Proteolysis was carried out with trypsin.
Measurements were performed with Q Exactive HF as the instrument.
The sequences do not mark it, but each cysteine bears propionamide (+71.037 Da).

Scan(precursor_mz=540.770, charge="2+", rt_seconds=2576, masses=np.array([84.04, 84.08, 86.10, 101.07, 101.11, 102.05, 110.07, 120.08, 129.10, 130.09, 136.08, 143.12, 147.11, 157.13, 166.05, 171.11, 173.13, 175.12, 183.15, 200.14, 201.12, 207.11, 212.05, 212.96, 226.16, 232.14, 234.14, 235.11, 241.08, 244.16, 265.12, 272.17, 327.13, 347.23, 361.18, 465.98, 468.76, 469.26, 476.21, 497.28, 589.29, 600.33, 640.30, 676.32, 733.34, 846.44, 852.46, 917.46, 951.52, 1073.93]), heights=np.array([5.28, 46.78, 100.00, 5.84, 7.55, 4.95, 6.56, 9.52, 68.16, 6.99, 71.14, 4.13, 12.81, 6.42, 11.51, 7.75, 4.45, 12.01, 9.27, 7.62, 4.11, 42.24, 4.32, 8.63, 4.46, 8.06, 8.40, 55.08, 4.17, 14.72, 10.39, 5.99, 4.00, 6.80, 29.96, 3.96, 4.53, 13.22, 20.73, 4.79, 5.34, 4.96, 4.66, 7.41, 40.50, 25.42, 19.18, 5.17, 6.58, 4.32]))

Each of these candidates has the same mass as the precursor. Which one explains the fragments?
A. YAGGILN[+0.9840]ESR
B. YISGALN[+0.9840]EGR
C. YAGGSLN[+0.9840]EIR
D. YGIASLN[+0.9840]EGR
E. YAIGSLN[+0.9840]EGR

The peptide is YAIGSLN[+0.9840]EGR (E).

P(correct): 99%
Explained peaks: 175.12 [y1] | 232.14 [y2] | 361.18 [y3] | 476.21 [y4] | 589.29 [y5] | 676.32 [y6] | 733.34 [y7] | 846.44 [y8] | 917.46 [y9] | 235.11 [b2] | 207.11 [a2] | 143.12 [int. IG-28] | 171.11 [int. IG] | 173.13 [int. SL-28] | 201.12 [int. SL] | 84.04 [imm E-18] | 86.10 [imm L/I] | 102.05 [imm E] | 136.08 [imm Y]